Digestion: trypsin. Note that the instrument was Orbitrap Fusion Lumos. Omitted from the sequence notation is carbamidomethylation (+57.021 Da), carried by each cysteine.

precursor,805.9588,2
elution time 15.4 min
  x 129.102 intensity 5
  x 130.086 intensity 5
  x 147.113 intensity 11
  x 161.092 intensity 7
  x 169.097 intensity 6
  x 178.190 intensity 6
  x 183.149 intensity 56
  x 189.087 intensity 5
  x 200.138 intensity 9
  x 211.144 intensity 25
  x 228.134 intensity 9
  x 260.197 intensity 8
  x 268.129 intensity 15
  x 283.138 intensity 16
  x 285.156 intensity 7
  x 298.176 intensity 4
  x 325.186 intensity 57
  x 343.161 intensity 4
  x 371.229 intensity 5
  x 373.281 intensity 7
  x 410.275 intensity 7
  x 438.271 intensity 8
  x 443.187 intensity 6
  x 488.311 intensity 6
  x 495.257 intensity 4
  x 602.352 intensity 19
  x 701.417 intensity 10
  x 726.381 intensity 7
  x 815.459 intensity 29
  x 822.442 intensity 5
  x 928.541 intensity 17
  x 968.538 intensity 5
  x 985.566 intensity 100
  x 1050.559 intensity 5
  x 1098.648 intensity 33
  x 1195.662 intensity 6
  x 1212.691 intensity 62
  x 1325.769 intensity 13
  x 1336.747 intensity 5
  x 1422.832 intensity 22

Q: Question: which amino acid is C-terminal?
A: Lysine (K)

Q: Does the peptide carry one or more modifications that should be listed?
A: None to report.

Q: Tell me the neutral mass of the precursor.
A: Neutral mass: 1609.903 Da; formula: (m/z − 1.00728) × 2.

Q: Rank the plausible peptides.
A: TSPINLGLNVNDLLK (prob. 0.99)

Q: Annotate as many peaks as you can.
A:
| m/z | ion |
|---|---|
| 129.102 | y1-H2O |
| 130.086 | y1-NH3 |
| 147.113 | y1 |
| 161.092 | a2 |
| 183.149 | internal-PI-CO |
| 189.087 | b2 |
| 200.138 | internal-IN-CO |
| 211.144 | internal-PI |
| 228.134 | internal-IN |
| 260.197 | y2 |
| 268.129 | b3-H2O |
| 285.156 | internal-NLG |
| 298.176 | internal-SPI |
| 325.186 | internal-PIN |
| 343.161 | internal-NDL |
| 373.281 | y3 |
| 438.271 | internal-PINL |
| 443.187 | internal-NVND |
| 488.311 | y4 |
| 495.257 | b5-H2O |
| 602.352 | y5 |
| 701.417 | y6 |
| 815.459 | y7 |
| 928.541 | y8 |
| 968.538 | y9-NH3 |
| 985.566 | y9 |
| 1098.648 | y10 |
| 1195.662 | y11-NH3 |
| 1212.691 | y11 |
| 1325.769 | y12 |
| 1422.832 | y13 |

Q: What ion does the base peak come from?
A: The ion observed at m/z 985.566 is y9. It represents the last 9 residues (GLNVNDLLK), charge 1+.

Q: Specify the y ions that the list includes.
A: y1, y2, y3, y4, y5, y6, y7, y8, y9, y10, y11, y12 and y13.

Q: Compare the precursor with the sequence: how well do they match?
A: Theoretical m/z 805.9592; mass error -0.5 ppm.

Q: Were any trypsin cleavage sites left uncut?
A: No missed sites.